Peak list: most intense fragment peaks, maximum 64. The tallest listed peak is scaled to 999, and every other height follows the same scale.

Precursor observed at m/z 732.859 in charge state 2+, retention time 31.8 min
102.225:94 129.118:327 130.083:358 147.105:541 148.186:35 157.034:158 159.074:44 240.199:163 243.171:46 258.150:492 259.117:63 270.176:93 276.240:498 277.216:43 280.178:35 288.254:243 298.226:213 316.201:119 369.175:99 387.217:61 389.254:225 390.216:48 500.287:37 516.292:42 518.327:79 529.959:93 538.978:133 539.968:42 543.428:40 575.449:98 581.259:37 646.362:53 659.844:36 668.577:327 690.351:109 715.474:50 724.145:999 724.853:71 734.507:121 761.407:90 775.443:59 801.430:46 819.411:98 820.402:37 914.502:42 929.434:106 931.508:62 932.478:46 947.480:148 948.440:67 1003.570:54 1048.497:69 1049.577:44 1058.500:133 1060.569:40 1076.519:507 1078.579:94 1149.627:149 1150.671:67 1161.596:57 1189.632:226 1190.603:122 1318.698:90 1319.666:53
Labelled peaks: b7-18 929.434
Plausible peptides:
1) EWAFREQEIEK (low)

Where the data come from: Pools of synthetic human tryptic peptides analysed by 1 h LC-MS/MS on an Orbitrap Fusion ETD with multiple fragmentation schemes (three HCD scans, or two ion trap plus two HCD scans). Sample conditions: run type: standard. For these spectra the fragmentation method was HCD. Origin: chemical peptide synthesis.